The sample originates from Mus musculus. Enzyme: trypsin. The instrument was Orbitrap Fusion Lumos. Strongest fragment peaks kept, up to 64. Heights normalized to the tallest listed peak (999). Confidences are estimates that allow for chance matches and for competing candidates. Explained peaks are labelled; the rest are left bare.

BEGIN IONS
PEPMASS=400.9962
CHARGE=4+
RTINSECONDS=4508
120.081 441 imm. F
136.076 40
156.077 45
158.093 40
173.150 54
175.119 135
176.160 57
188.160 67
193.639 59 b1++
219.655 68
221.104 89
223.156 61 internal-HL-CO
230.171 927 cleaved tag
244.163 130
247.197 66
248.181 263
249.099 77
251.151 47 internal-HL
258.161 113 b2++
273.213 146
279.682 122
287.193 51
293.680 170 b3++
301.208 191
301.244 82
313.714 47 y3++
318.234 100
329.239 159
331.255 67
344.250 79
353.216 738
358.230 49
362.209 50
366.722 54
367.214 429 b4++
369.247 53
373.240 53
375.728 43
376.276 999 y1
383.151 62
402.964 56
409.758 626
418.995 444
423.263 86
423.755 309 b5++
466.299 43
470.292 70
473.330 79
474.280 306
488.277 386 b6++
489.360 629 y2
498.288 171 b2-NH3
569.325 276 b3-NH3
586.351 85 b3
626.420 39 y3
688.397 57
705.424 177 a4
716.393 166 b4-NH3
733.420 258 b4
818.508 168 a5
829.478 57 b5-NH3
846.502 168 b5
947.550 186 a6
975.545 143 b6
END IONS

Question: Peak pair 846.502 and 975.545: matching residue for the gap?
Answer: A residue mass of 129.043, that of glutamate (E), matches the observed gap of 129.043.

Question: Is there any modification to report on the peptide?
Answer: Yes. Modification list: a TMT 6/10/11-plex tag on the N-terminus and a TMT 6/10/11-plex tag on K9.

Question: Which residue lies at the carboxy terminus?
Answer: K = lysine.

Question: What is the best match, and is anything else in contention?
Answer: [TMT6plex]-REAFLEHLK[TMT6plex] (0.99)

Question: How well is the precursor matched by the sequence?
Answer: The mass error is +3.4 ppm, as the calculated m/z is 400.9948.

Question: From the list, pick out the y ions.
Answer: y1, y2 and y3.

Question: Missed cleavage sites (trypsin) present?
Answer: n = 1; after R1.